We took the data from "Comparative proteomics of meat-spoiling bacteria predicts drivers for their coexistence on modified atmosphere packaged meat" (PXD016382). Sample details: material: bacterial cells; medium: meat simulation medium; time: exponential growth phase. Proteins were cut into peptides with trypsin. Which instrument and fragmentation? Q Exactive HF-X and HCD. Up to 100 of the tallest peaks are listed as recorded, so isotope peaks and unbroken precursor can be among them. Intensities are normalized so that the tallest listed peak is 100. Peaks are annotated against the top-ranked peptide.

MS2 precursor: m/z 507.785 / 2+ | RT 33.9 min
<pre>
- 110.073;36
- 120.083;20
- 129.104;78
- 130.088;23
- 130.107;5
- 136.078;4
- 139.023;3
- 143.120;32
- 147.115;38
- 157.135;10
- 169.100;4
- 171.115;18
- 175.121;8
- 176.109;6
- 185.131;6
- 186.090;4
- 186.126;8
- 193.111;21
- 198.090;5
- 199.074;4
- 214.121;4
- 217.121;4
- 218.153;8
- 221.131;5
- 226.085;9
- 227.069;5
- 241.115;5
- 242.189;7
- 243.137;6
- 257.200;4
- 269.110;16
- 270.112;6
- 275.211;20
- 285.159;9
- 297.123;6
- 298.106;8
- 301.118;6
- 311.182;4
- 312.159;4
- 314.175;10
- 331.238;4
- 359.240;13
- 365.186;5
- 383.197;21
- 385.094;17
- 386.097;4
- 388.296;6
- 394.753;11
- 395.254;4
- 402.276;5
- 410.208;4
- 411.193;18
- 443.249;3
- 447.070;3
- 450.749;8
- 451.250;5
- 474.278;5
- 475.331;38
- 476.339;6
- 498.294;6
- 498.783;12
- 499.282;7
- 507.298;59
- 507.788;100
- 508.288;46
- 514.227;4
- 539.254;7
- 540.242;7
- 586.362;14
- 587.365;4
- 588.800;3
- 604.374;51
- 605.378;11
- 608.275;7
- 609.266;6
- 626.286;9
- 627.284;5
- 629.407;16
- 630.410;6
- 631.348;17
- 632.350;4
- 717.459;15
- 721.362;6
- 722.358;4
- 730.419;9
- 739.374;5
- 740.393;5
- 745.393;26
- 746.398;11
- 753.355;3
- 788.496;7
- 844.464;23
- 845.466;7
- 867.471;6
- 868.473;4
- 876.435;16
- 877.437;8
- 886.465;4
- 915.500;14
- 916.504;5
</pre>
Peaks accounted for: 147.115 -> y1 +K, 218.153 -> y2 +A, 331.238 -> y3 +I, 402.276 -> y4 +A, 631.348 -> y6 +ND, 730.419 -> y7 +V, 844.464 -> y8 +N, 915.500 -> y9 +A, 171.115 -> b2 +VA, 285.159 -> b3 +N, 129.104 -> y1-H2O, 130.088 -> y1-NH3, 143.120 -> a2, 498.783 -> p-H2O(2+), 507.788 -> p(2+), 301.118 -> internal NDA, 130.107 -> y1-H2O M+1, 499.282 -> p-H2O(2+) M+1, 508.288 -> p(2+) M+1, 632.350 -> y6 M+1, 845.466 -> y8 M+1, 916.504 -> y9 M+1
Top hit: VANVNDAIAK
Confidence in the match: very likely, 90%
Molecular formula: C43H75N13O15
Calculated monoisotopic mass: 1013.5506 Da
Explained intensity: 38%
Bond coverage: 8 of 9
Observed mass: 1013.555 Da
Residues the ladder does not order: N5-D6